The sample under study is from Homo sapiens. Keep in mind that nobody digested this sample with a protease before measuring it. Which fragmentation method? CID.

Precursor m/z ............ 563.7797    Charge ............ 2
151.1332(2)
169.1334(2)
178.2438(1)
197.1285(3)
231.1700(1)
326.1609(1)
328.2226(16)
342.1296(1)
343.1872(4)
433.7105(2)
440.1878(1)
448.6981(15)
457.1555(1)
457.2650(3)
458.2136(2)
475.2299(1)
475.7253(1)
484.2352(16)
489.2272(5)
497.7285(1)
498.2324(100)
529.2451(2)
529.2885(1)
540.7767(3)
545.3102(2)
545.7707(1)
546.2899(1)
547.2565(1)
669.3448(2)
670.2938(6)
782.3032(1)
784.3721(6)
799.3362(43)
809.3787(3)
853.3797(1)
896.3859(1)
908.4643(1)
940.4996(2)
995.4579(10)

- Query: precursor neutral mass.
  1125.545 Da, which is the difference m/z − 1.00728 multiplied by 2.

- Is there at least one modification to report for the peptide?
  Modifications to report: none.

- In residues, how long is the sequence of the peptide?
  Its length is 9 residues.

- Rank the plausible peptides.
  WRDPDEPVL (99%)

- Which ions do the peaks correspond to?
  498.2324 b(8)^2+; 799.3362 b(6); 328.2226 y(3); 448.6981 b(7)^2+; 995.4579 b(8); 670.2938 b(5); 784.3721 y(7); 489.2272 b(8)-18^2+; 343.1872 b(2); 197.1285 PV internal; 457.2650 y(4); 458.2136 b(3); 169.1334 PV-28 internal; 669.3448 y(6); 326.1609 b(2)-17; 457.1555 DPDE internal; 782.3032 b(6)-17; 440.1878 b(7)-17^2+; 896.3859 b(7); 342.1296 PDE internal; 231.1700 y(2)

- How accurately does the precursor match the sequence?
  The calculated m/z comes out at 563.7800, for an error of -0.6 ppm.

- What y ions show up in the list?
  y2, y3, y4, y6 and y7.

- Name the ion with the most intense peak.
  The ion b(8)^2+ gives the peak at m/z 498.2324; it corresponds to the first 8 residues (WRDPDEPV), charge 2+.